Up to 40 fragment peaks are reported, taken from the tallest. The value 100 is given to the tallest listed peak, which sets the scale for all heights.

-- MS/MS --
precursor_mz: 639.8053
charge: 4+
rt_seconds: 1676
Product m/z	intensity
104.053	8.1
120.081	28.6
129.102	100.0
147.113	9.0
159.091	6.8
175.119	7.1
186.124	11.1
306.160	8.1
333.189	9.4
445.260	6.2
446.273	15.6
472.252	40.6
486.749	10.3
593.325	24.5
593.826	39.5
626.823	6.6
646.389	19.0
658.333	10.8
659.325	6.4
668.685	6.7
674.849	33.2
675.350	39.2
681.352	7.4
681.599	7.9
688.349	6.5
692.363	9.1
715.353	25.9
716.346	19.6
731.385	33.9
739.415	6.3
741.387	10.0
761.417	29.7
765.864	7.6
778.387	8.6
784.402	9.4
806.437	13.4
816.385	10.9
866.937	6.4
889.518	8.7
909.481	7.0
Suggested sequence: LKEEMFFTVDEKTHDADLMEK
Posterior probability: 60%
Precursor neutral mass: 2555.192 Da
Fragment annotation: {"104.053": "imm M", "120.081": "imm F", "129.102": "y_1-H2O", "147.113": "y_1", "765.864": "y_13^2", "778.387": "b_6", "816.385": "y_14^2"}

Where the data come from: This sample is of Akkermansia muciniphila ATCC BAA-835 origin. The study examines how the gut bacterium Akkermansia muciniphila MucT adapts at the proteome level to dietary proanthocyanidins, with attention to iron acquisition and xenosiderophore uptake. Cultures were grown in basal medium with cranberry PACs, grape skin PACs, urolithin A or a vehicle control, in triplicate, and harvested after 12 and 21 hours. The sample: strain: MucT (ATCC BAA-835); material: cells; medium: basal medium; treatment: vehicle control; time: 12 h. Enzyme used for proteolysis: trypsin. The mass spectrometer used was Orbitrap Exploris 480, with HCD as the fragmentation method.